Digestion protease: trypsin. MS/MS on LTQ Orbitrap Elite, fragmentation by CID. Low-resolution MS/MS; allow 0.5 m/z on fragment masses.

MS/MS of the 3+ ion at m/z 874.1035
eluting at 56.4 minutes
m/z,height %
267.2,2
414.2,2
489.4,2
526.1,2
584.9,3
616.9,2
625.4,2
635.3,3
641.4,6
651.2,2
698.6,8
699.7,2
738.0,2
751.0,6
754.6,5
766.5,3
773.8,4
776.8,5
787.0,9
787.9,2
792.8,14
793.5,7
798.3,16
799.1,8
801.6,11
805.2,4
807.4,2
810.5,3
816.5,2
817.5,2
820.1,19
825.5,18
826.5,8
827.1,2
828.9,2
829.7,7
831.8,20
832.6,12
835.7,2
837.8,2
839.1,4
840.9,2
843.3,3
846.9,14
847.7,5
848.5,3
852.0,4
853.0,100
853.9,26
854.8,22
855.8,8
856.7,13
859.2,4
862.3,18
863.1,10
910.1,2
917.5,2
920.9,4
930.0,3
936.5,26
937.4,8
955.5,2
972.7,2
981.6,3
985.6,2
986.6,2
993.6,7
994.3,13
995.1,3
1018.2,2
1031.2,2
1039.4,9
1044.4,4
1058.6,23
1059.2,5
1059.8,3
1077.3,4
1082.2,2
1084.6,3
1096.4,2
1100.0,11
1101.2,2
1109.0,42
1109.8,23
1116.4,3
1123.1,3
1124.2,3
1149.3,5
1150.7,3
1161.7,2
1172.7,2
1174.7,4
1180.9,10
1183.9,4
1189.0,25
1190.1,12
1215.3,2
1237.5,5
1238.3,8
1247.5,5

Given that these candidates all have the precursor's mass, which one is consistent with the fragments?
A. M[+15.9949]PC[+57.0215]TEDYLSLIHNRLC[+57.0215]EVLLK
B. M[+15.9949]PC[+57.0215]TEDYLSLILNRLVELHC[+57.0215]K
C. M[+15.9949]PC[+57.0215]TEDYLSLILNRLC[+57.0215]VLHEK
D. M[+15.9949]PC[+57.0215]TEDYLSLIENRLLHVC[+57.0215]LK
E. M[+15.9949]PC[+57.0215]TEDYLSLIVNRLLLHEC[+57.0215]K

Candidate C.

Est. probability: 99%
Identified fragments: b14-H2O(2+) at 853.0; y18(2+) at 1109.0; y15(2+) at 936.5; y19(2+) at 1189.0; y17(2+) at 1058.6; b20(3+) or y20(3+) at 825.5; b14(2+) at 862.3; y13(2+) at 798.3; y19(3+) at 792.8; y16(2+) at 993.6; y10(2+) at 641.4; y12(2+) at 754.6; y9-H2O at 1150.7; b5 at 635.3; y5 at 625.4